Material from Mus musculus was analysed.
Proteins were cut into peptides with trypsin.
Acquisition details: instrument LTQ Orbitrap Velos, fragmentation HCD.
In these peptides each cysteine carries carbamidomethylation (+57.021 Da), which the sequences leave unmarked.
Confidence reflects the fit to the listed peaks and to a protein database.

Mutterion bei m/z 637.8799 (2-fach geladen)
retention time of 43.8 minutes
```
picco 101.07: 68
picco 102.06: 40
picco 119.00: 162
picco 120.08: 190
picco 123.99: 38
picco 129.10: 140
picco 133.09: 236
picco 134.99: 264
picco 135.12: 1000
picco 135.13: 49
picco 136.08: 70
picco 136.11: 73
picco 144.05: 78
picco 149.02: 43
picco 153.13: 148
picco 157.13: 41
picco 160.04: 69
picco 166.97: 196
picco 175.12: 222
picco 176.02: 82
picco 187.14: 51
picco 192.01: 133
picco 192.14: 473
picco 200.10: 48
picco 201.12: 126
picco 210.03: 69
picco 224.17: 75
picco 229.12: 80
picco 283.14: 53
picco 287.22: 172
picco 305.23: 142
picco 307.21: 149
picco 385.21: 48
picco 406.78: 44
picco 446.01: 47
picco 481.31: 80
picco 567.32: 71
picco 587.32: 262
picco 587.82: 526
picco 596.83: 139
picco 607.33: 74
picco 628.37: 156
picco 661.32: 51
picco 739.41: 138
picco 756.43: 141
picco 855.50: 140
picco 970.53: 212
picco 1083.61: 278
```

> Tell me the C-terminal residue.
Residue: lysine (K).

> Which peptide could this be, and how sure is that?
GK(+6)LDVQFSGLAK(+6) (0.99)

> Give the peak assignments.
immonium Q: 101.07
immonium F: 120.08
y1-H2O: 135.12
y1-NH3: 136.11
y1: 153.13
b2-NH3: 175.12
b2: 192.14
y2: 224.17
b3-H2O: 287.22
b3: 305.23
y5: 481.31
y6: 628.37
y7-NH3: 739.41
y7: 756.43
y8: 855.50
y9: 970.53
y10: 1083.61

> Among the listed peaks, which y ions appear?
y1, y2, y5, y6, y7, y8, y9 and y10.

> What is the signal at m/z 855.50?
The peak at m/z 855.50 is y8: the last 8 residues (VQFSGLAK), charge 1+.

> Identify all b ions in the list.
b2 and b3.

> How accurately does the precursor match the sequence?
The computed m/z is 637.8789; the error is therefore +1.5 ppm.